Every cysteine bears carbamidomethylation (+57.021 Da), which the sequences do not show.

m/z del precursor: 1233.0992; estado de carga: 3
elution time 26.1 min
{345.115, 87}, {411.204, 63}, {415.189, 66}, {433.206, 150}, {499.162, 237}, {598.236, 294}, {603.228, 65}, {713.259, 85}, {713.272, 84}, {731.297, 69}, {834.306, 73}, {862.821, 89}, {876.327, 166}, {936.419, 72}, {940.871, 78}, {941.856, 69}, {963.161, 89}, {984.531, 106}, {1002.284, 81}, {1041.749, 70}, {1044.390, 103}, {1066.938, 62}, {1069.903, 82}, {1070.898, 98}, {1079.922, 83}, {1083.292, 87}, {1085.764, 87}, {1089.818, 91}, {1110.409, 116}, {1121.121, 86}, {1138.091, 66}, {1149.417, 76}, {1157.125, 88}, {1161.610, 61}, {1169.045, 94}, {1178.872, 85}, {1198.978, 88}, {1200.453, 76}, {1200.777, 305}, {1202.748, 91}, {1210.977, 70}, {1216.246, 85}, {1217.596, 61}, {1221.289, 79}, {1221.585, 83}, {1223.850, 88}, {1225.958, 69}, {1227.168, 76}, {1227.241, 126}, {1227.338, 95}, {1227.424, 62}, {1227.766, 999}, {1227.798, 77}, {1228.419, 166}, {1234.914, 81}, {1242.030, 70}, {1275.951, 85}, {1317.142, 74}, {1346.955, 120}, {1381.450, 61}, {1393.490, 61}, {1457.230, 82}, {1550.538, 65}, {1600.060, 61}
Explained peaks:
| m/z | ion |
|---|---|
| 433.206 | y3 |
| 862.821 | y14 2+ |
| 940.871 | y15 2+ |
| 1069.903 | y17 2+ |
| 1346.955 | y21 2+ |
| 1550.538 | y24 2+ |
| 1600.060 | y25 2+ |
| 499.162 | b4 |
| 598.236 | b5 |
| 713.259 | b6 |
| 876.327 | b7 |
| 1381.450 | b22 2+ |
| 415.189 | y3-H2O |
| 1149.417 | y9-NH3 |
| 1200.453 | precursor-H3PO4 3+ |
| 1227.424 | precursor-NH3 3+ |
| 1200.777 | precursor-H3PO4 3+ 13C |
ID: (pyro)-QEEEVDYES(ph)EEEEEREGEENDDEDMQEER
Confidence: 75%
Runners-up: (pyro)-QEEEVDY(ph)ESEEEEEREGEENDDEDMQEER (prob. 10%)
Protein match: DNA-directed RNA polymerase I subunit RPA1 (POLR1A, O95602); Neutral mass: 3696.276 Da

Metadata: The sample under study is from Homo sapiens. Sample conditions: strain: HEK293T; material: cell lysate; extract: TiO2 phosphopeptide enrichment. Cleavage enzyme: trypsin.